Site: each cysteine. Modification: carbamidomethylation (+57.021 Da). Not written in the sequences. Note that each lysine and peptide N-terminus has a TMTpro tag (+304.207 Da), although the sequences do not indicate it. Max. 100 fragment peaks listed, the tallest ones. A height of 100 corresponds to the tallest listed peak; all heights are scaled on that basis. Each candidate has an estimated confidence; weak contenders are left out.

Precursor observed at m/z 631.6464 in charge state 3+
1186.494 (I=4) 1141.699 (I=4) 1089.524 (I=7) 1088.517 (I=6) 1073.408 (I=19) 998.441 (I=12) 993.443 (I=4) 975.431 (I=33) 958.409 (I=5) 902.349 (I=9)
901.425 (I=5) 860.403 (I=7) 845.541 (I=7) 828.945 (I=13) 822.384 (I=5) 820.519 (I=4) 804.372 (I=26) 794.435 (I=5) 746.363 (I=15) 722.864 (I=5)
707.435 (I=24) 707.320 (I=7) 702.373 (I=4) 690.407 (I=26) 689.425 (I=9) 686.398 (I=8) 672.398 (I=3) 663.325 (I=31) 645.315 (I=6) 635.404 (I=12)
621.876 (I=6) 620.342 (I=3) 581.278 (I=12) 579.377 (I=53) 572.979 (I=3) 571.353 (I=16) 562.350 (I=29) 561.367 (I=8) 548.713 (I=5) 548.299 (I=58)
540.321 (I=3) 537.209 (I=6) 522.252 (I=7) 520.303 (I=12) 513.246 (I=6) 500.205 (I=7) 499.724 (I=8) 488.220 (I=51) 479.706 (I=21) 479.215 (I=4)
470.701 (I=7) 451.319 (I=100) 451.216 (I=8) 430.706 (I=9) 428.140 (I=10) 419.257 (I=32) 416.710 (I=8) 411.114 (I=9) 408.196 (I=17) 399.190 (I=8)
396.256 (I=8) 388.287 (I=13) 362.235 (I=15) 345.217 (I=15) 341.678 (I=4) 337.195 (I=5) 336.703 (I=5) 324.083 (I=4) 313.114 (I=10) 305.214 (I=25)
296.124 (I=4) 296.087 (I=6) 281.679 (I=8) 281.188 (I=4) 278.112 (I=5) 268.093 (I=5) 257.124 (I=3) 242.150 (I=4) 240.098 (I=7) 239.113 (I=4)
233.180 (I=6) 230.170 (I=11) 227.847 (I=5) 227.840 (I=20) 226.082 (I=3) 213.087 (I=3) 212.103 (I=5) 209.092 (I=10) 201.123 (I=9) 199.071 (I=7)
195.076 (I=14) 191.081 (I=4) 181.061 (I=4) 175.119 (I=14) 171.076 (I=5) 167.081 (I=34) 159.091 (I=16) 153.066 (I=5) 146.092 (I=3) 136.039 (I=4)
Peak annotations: 451.319 y1; 548.299 b3; 579.377 y2; 975.431 b7-98; 419.257 b2; 663.325 b4; 562.350 y2-17; 690.407 y3-17; 305.214 cleaved tag; 707.435 y3; 1073.408 b7; 362.235 b1; 746.363 b5-98; 520.303 a3; 689.425 y3-18; 281.679 y2-17^2; 561.367 y2-18; 1089.524 b8-98 M+1; 860.403 b6-98; 1088.517 b8-98; 645.315 b4-18; 1186.494 b8; 242.150 int LQ; 820.519 y4; 257.124 int QQ
Suggested sequence: GGEDT[+79.9663]NDLQQK - secure
Monoisotopic mass: 1891.9174 Da
Backbone bonds with an ion: 8 of 10
Protein match: Protein Wiz (WIZ, O95785)
Neutral mass: 1891.917 Da

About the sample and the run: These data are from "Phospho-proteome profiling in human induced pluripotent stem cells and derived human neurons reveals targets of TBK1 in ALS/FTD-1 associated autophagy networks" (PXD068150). Organism(s): Homo sapiens. Conditions of this sample: method: TMTpro 18-plex, Orbitrap HCD MS2. Digestion: trypsin. Fragmentation = HCD.